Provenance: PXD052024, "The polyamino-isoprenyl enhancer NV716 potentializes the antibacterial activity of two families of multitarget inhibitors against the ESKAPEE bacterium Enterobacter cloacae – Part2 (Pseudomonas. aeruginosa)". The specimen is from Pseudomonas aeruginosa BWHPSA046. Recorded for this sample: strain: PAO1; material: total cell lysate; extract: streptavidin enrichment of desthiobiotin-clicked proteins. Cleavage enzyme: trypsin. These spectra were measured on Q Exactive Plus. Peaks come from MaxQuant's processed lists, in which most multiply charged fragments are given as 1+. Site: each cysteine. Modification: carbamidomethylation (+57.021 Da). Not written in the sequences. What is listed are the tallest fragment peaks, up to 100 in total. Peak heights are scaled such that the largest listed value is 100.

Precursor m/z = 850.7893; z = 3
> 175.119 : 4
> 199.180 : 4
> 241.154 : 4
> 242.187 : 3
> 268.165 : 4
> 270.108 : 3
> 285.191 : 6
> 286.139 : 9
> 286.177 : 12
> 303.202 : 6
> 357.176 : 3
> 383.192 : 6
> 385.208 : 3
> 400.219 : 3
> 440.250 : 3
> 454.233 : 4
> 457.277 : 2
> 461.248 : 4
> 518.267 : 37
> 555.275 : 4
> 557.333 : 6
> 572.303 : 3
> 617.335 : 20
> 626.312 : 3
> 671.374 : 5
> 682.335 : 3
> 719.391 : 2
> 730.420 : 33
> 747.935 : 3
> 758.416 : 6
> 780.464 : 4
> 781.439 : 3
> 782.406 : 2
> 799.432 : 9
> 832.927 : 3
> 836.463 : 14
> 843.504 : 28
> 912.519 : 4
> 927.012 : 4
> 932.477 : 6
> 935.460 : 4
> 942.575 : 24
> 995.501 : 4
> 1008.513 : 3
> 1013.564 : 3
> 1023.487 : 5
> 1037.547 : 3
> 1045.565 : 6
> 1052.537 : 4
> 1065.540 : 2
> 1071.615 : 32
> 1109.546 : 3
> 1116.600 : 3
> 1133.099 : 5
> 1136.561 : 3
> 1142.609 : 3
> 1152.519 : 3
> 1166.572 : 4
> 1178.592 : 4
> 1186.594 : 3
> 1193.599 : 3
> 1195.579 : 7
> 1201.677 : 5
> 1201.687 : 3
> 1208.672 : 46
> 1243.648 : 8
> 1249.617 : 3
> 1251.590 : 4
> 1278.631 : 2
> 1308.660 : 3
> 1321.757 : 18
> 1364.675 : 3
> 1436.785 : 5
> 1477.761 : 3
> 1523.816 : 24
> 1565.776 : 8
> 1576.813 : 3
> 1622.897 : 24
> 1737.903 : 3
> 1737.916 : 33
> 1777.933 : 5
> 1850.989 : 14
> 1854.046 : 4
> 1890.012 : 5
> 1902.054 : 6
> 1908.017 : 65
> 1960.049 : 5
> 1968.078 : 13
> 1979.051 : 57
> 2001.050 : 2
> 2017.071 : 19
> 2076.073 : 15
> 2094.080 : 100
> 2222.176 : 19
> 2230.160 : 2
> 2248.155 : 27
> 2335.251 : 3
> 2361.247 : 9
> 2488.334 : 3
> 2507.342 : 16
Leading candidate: TALK[+43.0058]DAGLDVSDIHEVILVGGQTR
Posterior probability: 0.90
Modifications: carbamylation on K4; Elemental formula: C109H184N32O38; Calculated mass: 2549.3449 Da; Intensity explained: 69%; Cleavages seen: 19 of 23; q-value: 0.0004; Source protein: Chaperone protein DnaK (dnaK, Q9HV43); Residues: 322-345; Protein's organism: Pseudomonas aeruginosa; Neutral mass: 2549.346 Da; Order not shown by the fragments: T1-L3, G21-T23
Assignments: [(175.119, "y1"), (461.248, "y4"), (518.267, "y5"), (617.335, "y6"), (730.420, "y7"), (843.504, "y8"), (942.575, "y9"), (1071.615, "y10"), (1208.672, "y11"), (1321.757, "y12"), (1436.785, "y13"), (1523.816, "y14"), (1622.897, "y15"), (1737.916, "y16"), (1850.989, "y17"), (1908.017, "y18"), (1979.051, "y19"), (2094.080, "y20"), (1133.099, "y21++"), (286.177, "b3"), (457.277, "b4"), (572.303, "b5"), (1045.565, "b20++"), (1890.012, "y18-H2O"), (2076.073, "y20-H2O"), (2248.155, "y21-NH3"), (2361.247, "y22-NH3"), (268.165, "b3-H2O"), (440.250, "b4-NH3"), (555.275, "b5-NH3"), (626.312, "b6-NH3"), (285.191, "int LK[+43.0058]"), (286.139, "int GLD"), (357.176, "int DAGL"), (385.208, "int GLDV"), (400.219, "int LK[+43.0058]D")]